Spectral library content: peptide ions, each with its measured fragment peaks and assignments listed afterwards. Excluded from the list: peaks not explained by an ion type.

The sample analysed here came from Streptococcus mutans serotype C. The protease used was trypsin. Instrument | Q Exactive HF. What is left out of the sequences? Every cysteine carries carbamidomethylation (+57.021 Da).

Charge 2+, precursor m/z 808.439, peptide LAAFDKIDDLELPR
970.521;100.0 "y8"
857.434;99.4 "y7"
185.128;88.3 "b2"
627.381;70.8 "y5"
1213.646;62.9 "y10"
256.165;60.7 "b3"
742.409;50.9 "y6"
272.171;46.9 "y2"
1098.615;46.7 "y9"
385.255;31.9 "y3"
120.081;31.0 "Imm-F"
157.133;28.9 "a2"
244.128;24.2 "int DK"
175.118;22.4 "y1"
255.145;21.4 "y2-NH3"
1360.688;20.9 "y11"
334.138;19.7 "int AFD"
1431.729;17.9 "y12"
680.854;15.6 "y11++"
716.379;14.5 "y12++"
518.259;12.9 "b5"
514.297;12.8 "y4"
989.489;11.8 "b9"
759.436;7.5 "b7"
549.811;7.4 "y9++"
751.892;7.1 "y13++"
405.176;7.0 "int AAFD"
646.362;6.2 "b6"
391.195;5.4 "int FDK"
1196.612;5.0 "y10-NH3"
874.462;5.0 "b8"
799.420;4.7 "precursor-H2O++"
290.150;4.7 "int AAF"
263.103;4.0 "int FD"
Estimated confidence: confident, 99%